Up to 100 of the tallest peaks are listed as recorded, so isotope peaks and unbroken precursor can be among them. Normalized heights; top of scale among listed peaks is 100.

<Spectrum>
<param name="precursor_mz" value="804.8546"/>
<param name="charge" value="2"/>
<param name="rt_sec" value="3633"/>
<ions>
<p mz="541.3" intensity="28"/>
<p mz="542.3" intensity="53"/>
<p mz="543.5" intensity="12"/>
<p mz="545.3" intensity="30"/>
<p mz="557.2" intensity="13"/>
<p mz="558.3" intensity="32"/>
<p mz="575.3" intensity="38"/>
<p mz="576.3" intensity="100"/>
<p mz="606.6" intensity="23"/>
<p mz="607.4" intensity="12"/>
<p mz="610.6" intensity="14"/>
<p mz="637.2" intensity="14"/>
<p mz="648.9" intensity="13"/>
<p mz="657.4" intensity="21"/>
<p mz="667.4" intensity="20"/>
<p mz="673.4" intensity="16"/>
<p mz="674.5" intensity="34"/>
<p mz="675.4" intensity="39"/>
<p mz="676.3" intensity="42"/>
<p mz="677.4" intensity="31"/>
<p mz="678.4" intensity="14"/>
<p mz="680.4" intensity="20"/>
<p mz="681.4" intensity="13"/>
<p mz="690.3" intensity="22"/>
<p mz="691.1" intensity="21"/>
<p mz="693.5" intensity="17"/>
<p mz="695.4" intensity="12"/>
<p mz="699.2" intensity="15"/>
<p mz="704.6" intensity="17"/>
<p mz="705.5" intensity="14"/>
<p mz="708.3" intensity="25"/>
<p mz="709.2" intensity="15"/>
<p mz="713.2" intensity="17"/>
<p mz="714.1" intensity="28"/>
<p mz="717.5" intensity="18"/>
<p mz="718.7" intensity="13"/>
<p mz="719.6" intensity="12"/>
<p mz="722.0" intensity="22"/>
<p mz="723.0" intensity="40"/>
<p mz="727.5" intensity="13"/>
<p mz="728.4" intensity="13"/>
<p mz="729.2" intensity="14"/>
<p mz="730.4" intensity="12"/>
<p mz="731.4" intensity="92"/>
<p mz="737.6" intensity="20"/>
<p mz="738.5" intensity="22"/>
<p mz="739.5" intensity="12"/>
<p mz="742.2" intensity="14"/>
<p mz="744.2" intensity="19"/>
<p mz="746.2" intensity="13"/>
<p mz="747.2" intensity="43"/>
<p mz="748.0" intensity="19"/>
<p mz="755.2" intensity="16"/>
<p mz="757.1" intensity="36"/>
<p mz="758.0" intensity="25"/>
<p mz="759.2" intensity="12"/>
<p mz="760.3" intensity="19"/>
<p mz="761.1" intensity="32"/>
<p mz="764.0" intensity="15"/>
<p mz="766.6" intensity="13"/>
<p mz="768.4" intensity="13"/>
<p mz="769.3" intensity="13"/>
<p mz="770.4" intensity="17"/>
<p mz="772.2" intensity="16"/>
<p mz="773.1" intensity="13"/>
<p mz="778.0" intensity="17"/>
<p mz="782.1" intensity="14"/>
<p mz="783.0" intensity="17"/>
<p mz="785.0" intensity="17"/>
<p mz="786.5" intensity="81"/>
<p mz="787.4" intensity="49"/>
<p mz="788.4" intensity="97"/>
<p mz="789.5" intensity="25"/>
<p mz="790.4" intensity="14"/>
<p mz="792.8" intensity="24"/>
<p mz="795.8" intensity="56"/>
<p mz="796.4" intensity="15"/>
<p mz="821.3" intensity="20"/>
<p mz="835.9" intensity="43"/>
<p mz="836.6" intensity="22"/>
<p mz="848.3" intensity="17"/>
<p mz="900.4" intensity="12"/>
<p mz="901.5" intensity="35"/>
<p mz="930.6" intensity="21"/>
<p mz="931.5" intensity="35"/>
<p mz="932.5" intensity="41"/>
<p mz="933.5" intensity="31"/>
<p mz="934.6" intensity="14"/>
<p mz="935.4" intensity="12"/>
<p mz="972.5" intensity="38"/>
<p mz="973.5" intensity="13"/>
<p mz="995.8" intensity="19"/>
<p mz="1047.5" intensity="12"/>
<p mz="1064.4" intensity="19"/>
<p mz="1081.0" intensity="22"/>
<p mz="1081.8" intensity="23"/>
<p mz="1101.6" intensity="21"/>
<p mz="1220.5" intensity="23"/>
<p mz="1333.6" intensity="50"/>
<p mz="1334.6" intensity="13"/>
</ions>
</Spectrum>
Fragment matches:
545.3  y(4)
674.5  y(5) +E
788.4  y(6) +N
901.5  y(7) +I
972.5  y(8) +A
1101.6  y(9) +E
637.2  b(5)
708.3  b(6) +A
821.3  b(7) +I
1064.4  b(9) +NE
1220.5  b(10) +R
1333.6  b(11) +I
731.4  b(12)²⁺ +Q
770.4  y(6)-H2O
795.8  precursor-H2O²⁺
709.2  b(6) isotope
789.5  y(6) isotope
973.5  y(8) isotope
1334.6  b(11) isotope
Best candidate: C[Carbamidomethyl]SMEEAINERIQE, 0.99
Modified residues: carbamidomethylation on C1
Elemental formula: C63H105N19O26S2
Monoisotopic mass: 1607.6920 Da
Precursor mass error: +1.7 ppm
Intensity explained: 26%
Bonds covered: 9 of 12
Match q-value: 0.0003
From protein: Resistin (RETN, Q9HD89)
Protein positions: 22-34
Species: Homo sapiens
Peptide ends: one end was not made by the enzyme

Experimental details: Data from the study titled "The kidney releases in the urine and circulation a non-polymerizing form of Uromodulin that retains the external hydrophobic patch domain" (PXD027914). Species sampled: Homo sapiens. Recorded for this sample: method: Orbitrap Fusion Lumos, chymotrypsin digest, CID. Protein digestion was performed with chymotrypsin. Fragmented using CID. Fragment tolerance: 0.5 m/z.